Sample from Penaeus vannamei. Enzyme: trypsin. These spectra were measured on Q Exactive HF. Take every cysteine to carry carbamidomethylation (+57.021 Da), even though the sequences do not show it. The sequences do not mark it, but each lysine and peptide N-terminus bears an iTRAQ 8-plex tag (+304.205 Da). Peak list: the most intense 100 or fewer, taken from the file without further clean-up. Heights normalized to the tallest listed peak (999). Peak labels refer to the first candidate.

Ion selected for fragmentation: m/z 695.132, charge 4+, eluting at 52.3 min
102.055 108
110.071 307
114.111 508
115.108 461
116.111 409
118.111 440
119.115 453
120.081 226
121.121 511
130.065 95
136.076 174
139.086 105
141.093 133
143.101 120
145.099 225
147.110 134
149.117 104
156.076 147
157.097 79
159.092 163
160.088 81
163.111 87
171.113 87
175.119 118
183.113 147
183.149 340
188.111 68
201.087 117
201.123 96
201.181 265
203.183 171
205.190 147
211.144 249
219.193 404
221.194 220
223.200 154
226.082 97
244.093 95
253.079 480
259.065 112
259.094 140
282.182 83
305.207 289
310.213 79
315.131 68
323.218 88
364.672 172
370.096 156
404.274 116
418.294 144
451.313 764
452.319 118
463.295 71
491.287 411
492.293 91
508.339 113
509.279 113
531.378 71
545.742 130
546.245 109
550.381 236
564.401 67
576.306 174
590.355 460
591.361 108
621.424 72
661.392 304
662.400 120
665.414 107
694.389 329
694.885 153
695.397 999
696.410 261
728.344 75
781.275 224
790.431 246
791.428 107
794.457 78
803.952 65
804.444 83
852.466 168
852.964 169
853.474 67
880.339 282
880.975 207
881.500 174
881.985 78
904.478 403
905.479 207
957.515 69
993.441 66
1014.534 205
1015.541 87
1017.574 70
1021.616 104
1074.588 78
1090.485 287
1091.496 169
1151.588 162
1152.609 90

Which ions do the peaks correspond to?
451.313 y1
550.381 y2
665.414 y3
794.457 y4
957.515 y5
1014.534 y6
1151.588 y7
576.306 y7++
803.952 y11++
852.466 y12++
880.975 y13++
491.287 b1
590.355 b2
661.392 b3
790.431 b4
904.478 b5
1017.574 b6
1074.588 b7
463.295 a1
315.131 internal AEN
492.293 internal LLQH
102.055 Imm-E
110.071 Imm-H
136.076 Imm-Y
159.092 Imm-W
114.111 tag reporter
115.108 tag reporter
116.111 tag reporter
118.111 tag reporter
119.115 tag reporter
121.121 tag reporter
452.319 y1 M+1
591.361 b2 M+1
662.400 b3 M+1
791.428 b4 M+1
852.964 y12++ M+1
905.479 b5 M+1
1015.541 y6 M+1

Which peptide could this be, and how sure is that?
1) WVAENLGPTLLQHGYEDVK	99%

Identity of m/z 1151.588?
The ion y7 accounts for m/z 1151.588: the last 7 residues (HGYEDVK), charge 1+.

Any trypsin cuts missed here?
There are none.